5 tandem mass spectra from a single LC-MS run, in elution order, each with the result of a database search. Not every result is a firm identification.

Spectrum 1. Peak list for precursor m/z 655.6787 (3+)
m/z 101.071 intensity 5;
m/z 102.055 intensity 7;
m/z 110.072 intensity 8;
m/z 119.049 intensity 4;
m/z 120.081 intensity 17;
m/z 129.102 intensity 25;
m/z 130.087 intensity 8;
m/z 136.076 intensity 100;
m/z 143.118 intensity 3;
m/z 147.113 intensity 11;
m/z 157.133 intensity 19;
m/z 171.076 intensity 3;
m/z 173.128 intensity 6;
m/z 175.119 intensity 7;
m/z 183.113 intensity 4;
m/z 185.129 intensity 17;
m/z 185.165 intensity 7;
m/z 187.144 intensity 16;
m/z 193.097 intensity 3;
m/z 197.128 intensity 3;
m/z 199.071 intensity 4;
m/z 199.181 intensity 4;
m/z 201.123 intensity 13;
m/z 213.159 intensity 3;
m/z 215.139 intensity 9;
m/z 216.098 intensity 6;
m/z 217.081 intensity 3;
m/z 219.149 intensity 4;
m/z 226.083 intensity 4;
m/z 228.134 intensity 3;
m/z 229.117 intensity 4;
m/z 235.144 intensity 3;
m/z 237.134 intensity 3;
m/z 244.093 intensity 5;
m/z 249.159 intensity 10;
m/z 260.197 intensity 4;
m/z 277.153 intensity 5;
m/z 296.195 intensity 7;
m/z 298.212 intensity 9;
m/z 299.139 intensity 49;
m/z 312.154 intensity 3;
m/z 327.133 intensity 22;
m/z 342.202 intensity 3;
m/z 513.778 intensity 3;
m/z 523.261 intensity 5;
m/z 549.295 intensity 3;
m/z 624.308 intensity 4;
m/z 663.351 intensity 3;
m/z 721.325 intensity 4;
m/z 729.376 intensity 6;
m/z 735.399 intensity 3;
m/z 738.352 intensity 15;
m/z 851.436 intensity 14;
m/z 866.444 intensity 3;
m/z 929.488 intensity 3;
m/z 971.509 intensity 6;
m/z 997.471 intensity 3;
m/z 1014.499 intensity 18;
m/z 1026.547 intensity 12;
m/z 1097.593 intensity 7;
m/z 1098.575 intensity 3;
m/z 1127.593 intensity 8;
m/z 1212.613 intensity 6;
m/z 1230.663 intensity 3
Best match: YYVTIIDAPGH(+57.02)RDFIK (about even); else YYVTIIDAPGHRD(+57.02)FIK (less likely)
Neutral mass: 1964.014 Da
Explained peaks (top candidate): y1+ (147.113), y2+ (260.197), y7+ (929.488), y8+ (1026.547), y8++ (513.778), y9+ (1097.593), y9++ (549.295), y10+ (1212.613), y11++ (663.351), b2+ (327.133), y1-H2O+ (129.102), y1-NH3+ (130.087), b6-H2O+ (735.399), a2+ (299.139), internal-VT-CO (173.128), internal-VT-H2O (183.113), internal-TI-CO (187.144), internal-TI-H2O (197.128), internal-VT (201.123), internal-TI (215.139), internal-ID (229.117), internal-IID (342.202), imm(H) (110.072), imm(F) (120.081), imm(Y) (136.076)

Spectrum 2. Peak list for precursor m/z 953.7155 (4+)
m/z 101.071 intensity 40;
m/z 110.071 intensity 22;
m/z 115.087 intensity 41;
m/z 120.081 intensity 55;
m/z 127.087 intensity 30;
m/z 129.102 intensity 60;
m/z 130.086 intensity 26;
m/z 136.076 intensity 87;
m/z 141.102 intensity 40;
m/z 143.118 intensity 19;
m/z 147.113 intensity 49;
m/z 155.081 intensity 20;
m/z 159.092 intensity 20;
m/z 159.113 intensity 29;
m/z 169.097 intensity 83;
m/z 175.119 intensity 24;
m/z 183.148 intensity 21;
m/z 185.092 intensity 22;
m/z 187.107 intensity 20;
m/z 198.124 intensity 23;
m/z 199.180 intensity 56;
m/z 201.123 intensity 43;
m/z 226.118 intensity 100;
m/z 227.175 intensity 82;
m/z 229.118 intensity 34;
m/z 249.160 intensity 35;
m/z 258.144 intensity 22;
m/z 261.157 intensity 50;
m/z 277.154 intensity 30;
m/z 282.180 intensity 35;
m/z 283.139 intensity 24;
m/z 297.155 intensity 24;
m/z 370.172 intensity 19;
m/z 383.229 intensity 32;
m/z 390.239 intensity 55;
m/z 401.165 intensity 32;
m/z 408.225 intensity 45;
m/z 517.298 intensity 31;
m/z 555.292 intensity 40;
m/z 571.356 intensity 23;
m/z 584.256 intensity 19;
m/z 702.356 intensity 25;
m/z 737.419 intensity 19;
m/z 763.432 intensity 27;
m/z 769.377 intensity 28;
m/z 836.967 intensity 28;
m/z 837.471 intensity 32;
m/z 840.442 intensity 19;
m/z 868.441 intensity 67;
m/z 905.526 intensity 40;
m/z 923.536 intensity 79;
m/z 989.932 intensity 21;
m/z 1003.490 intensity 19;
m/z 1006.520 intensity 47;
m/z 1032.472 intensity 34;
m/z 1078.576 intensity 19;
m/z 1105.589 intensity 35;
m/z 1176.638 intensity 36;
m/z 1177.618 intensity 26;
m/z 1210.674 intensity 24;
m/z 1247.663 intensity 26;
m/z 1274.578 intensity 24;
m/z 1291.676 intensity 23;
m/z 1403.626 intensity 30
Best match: QRC(+57.02)PAGVVPAC(+57.02)HNSEDTVTISGPQAAVNEFVEQLK at M+3 (highly likely)
Modifications: carbamidomethylation on C3 and carbamidomethylation on C11 | Share of listed intensity explained: 31% | Neutral mass: 3810.833 Da (M+3 peak)
Explained peaks: y1+ (147.113), y4+ (517.298), y6+ (763.432), y8+ (1006.520), y9+ (1105.589), y11+ (1247.663), b7+ (769.377), b8+ (868.441), y1-H2O+ (129.102), y1-NH3+ (130.086), a1+ (101.071), internal-PAG (226.118), internal-ISG (258.144), internal-GPQ (283.139), internal-PQA (297.155), internal-SGPQ (370.172), imm(H) (110.071), imm(F) (120.081)

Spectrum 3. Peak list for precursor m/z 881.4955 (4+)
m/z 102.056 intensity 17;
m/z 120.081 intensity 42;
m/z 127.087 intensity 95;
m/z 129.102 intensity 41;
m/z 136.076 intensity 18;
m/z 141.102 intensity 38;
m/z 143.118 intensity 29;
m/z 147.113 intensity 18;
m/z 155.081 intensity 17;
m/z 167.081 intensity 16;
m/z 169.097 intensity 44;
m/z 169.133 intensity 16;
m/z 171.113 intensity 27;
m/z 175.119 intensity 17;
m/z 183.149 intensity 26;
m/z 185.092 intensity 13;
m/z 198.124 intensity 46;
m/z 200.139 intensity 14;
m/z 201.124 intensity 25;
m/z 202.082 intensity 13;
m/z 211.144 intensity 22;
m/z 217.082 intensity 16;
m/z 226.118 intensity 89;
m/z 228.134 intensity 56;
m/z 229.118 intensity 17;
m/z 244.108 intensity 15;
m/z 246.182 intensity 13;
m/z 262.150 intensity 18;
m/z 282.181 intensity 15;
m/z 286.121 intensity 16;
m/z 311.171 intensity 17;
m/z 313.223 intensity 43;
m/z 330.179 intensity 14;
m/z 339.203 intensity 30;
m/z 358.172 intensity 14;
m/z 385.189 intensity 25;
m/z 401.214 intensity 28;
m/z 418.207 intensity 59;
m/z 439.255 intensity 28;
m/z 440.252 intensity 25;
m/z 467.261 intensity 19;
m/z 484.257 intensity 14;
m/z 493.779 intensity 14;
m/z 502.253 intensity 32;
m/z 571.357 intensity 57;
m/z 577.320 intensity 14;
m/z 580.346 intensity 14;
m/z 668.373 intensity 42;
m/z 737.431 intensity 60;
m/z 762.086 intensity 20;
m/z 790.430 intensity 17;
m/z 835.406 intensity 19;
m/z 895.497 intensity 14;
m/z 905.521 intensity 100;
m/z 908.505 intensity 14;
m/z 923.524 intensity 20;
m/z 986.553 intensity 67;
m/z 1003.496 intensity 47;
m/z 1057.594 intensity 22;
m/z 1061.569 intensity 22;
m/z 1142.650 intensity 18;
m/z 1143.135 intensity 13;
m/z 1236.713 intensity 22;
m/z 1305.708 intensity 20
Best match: IGGIGTVPVGR(+0.98)VETGVLKPGMVVTFAPVNVTTEVK (less likely); else IGGIGTVPVGRVETGVLKPGMVVTFAPVNVTTEVK at M+1 (less likely)
Neutral mass: 3521.953 Da
Explained peaks (top candidate): y1+ (147.113), y2+ (246.182), y5+ (577.320), y7+ (790.430), y9+ (986.553), y9++ (493.779), y10+ (1057.594), y12+ (1305.708), b2+ (171.113), b3+ (228.134), y1-H2O+ (129.102), b7-H2O+ (580.346), a2+ (143.118), a3+ (200.139), internal-PGM (286.121), internal-PVN (311.171), internal-PGMV (385.189), internal-PGMVV (484.257), imm(E) (102.056), imm(F) (120.081)

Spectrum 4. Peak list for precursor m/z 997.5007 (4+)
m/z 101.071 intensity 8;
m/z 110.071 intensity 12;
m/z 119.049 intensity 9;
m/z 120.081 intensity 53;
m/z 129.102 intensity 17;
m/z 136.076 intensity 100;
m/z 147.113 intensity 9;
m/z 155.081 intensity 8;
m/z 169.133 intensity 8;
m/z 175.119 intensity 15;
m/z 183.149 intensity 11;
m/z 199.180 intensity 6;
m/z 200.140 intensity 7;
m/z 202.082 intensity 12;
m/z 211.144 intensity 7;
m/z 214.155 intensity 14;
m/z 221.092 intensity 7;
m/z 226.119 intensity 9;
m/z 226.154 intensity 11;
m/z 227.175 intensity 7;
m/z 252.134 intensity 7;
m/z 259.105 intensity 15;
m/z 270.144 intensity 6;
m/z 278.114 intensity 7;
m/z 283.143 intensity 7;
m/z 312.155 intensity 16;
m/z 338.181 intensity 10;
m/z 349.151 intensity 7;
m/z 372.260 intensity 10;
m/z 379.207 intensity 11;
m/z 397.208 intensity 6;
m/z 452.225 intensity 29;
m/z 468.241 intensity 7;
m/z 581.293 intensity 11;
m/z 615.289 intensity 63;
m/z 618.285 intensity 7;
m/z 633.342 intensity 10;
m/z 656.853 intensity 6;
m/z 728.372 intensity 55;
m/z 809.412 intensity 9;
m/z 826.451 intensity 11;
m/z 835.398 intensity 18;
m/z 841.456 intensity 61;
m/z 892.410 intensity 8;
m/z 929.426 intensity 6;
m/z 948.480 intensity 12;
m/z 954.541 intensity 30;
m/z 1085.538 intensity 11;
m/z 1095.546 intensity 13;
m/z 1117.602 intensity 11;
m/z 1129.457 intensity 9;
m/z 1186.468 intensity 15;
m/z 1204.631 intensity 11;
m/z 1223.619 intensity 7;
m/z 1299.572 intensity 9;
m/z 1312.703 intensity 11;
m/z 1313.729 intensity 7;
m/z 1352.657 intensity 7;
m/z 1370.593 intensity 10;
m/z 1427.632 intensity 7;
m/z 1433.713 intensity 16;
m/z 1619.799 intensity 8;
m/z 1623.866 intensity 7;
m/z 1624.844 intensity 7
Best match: QIWRIEGSDKVPVDPATYGQFYGGDSYIILYNYR at M+3 (highly likely)
Modifications: none | Share of listed intensity explained: 64% | Neutral mass: 3985.974 Da (M+3 peak)
Explained peaks: y1+ (175.119), y2+ (338.181), y3+ (452.225), y4+ (615.289), y5+ (728.372), y6+ (841.456), y7+ (954.541), y8+ (1117.602), y9+ (1204.631), y12+ (1433.713), b6+ (826.451), b9+ (1085.538), b11+ (1312.703), b11++ (656.853), b29-H2O++ (1619.799), a1+ (101.071), a2+ (214.155), internal-II-CO (199.180), internal-YG (221.092), internal-II (227.175), internal-PAT-H2O (252.134), internal-PAT (270.144), internal-YN (278.114), internal-PVD (312.155), internal-YGQ (349.151), internal-PVDPAT (581.293), internal-PATYGQ (618.285), imm(F) (120.081), imm(Y) (136.076)

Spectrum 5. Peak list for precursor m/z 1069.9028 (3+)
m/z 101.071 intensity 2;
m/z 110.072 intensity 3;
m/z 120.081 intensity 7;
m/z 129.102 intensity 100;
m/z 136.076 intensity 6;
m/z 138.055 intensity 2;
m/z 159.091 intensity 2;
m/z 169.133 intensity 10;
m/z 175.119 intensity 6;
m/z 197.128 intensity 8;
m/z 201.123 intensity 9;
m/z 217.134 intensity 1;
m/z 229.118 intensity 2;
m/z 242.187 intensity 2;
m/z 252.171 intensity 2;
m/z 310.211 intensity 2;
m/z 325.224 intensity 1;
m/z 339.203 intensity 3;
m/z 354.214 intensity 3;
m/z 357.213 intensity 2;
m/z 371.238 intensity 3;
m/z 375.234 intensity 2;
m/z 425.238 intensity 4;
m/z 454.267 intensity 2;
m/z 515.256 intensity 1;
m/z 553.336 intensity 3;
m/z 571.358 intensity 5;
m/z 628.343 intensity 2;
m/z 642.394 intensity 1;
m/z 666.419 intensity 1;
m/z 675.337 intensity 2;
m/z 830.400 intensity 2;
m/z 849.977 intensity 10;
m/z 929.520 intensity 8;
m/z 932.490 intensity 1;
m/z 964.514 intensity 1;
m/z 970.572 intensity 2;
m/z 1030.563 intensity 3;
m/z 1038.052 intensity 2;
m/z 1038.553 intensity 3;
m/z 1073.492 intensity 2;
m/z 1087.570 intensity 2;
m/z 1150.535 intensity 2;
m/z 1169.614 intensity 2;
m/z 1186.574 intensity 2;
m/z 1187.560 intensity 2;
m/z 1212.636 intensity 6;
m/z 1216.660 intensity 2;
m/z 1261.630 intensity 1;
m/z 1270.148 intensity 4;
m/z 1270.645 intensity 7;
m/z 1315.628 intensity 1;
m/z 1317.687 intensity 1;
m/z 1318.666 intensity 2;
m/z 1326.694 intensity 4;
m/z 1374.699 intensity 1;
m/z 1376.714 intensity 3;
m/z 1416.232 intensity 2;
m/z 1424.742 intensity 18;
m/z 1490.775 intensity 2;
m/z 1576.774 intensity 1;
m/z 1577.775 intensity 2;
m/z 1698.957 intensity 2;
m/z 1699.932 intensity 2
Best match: DLKPVLDSYVFNDGSSRELVNLTGTIPVR at M+3 (almost certain)
Modifications: none | Share of listed intensity explained: 41% | Neutral mass: 3206.687 Da (M+3 peak)
Explained peaks: y1+ (175.119), y3+ (371.238), y6+ (642.394), y9+ (970.572), y16+ (1698.957), y16++ (849.977), y18++ (964.514), y19++ (1038.052), y20++ (1087.570), y22++ (1212.636), y23++ (1270.148), y24++ (1326.694), y26++ (1424.742), y28+++ (1030.563), b2+ (229.118), b3+ (357.213), b4+ (454.267), b5+ (553.336), b6+ (666.419), y3-NH3+ (354.214), y23-NH3++ (1261.630), y24-H2O++ (1317.687), y26-NH3++ (1416.232), b3-H2O+ (339.203), b12-NH3+ (1374.699), a2+ (201.123), internal-PVL (310.211), internal-KPV (325.224), internal-PVLD (425.238), internal-PVLDSY (675.337), imm(F) (120.081), imm(Y) (136.076), y19++ iso1 (1038.553), y23++ iso1 (1270.645)

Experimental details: Species in the dataset: Homo sapiens and Mus musculus. The proteins were cleaved with trypsin. The peptide ions were fragmented by HCD.